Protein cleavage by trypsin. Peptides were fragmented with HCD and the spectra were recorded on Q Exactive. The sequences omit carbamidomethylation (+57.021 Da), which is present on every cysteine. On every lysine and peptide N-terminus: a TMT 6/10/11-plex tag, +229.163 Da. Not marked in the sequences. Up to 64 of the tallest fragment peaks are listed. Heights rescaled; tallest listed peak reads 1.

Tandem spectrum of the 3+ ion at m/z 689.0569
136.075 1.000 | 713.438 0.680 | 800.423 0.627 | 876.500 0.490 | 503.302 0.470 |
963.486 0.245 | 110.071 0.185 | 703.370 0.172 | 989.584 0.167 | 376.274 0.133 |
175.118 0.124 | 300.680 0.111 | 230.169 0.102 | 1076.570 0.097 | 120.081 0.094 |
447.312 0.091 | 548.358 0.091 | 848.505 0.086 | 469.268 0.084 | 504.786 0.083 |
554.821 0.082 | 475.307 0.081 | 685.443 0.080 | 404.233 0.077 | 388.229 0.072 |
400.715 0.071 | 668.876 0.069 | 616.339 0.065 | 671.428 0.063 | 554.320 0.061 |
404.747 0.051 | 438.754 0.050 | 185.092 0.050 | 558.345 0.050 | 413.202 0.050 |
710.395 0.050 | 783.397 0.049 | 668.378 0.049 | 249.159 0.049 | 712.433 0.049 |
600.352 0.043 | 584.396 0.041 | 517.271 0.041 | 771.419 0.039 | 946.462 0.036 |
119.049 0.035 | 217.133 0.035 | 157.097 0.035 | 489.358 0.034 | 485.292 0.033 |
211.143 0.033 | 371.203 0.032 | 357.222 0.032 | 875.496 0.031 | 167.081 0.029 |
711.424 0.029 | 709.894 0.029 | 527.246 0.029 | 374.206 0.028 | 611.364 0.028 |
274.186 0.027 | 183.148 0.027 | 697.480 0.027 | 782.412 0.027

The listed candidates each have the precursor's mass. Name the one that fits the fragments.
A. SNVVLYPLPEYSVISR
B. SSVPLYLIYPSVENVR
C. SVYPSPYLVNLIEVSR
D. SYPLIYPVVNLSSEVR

B = SSVPLYLIYPSVENVR. Matching the b and y ions to the spectrum gives 1 for A, 16 for B, 1 for C and 2 for D.

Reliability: 99%
Fragment annotation: 136.075 -> Imm-Y | 713.438 -> b5 | 800.423 -> y7 | 876.500 -> b6 | 503.302 -> b3 | 963.486 -> y8 | 703.370 -> y6 | 989.584 -> b7 | 175.118 -> y1 | 230.169 -> cleaved tag | 1076.570 -> y9 | 848.505 -> a6 | 475.307 -> a3 | 685.443 -> a5 | 404.233 -> b2 | 388.229 -> y3 | 400.715 -> y7²⁺ | 616.339 -> y5 | 185.092 -> internal PS | 413.202 -> internal PSVE | 783.397 -> y7-NH3 | 600.352 -> b4 | 517.271 -> y4 | 946.462 -> y8-NH3 | 157.097 -> internal PS-CO | 485.292 -> b3-H2O | 211.143 -> internal PL | 371.203 -> y3-NH3 | 167.081 -> internal PS-H2O | 527.246 -> internal PSVEN | 374.206 -> internal PLY | 274.186 -> y2 | 183.148 -> internal PL-CO | 782.412 -> y7-H2O